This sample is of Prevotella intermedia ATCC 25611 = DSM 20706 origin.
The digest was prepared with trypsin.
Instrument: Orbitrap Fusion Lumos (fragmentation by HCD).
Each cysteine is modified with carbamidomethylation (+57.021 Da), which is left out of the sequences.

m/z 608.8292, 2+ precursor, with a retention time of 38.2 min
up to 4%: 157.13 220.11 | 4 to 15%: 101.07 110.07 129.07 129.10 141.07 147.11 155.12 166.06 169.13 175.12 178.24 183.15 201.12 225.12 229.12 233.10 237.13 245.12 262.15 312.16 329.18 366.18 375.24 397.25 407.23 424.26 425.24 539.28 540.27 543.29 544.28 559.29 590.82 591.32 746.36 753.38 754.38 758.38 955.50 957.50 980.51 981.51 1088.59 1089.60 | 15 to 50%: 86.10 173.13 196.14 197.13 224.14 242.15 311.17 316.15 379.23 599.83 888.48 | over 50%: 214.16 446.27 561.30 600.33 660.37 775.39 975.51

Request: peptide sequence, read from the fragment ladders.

Given a precursor m/z of 608.8292 and a charge of 2+, the neutral mass equals 1215.644 Da.

y series, C-terminal end first, starting from the mass of water plus a proton (19.018):
y1 175.12: +156.10 = R
y2 262.15: +87.03 = S
y3 375.24: +113.09 = L/I
y4 446.27: +71.03 = A
y5 561.30: +115.03 = tentatively D
y6 660.37: +99.07 = V
y7 775.39: +115.02 = D
y8 888.48: +113.09 = L/I
y9 975.51: +87.03 = S
y10 1088.59: +113.08 = L/I
The last y ion falls 128.06 short of MH+, which corresponds to Q

b ladder, starting at 1.007 for a proton, read from the N-terminus:
b2 242.15: +241.14 = possibly L/I + Q
b3 329.18: +87.03 = S

Result: QLSLDV[115.03]ALSR, incomplete where a mass is shown. L is written for L/I.

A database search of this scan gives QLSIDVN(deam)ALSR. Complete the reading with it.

115.03: N(deam), 115.027 by calculation
The whole peptide comes to 1215.646 Da, against 1215.644 measured.

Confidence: 0.99
Marked peaks:
immonium L/I: 86.10
a1: 101.07
internal LS-28: 173.13
y1: 175.12
internal LS: 201.12
a2: 214.16
b2-18: 224.14
b2-17: 225.12
internal ID: 229.12
b2: 242.15
y2-17: 245.12
y2: 262.15
b3-18: 311.17
b3-17: 312.16
internal SID: 316.15
b3: 329.18
y3: 375.24
b4-18: 424.26
b4-17: 425.24
y4: 446.27
b5-18: 539.28
b5-17: 540.27
y5-18: 543.29
y5-17: 544.28
y5: 561.30
prec-18^2: 599.83
y6: 660.37
b7-18: 753.38
y7: 775.39
y8: 888.48
y9-18: 957.50
y9: 975.51
y10: 1088.59
y10 13C: 1089.60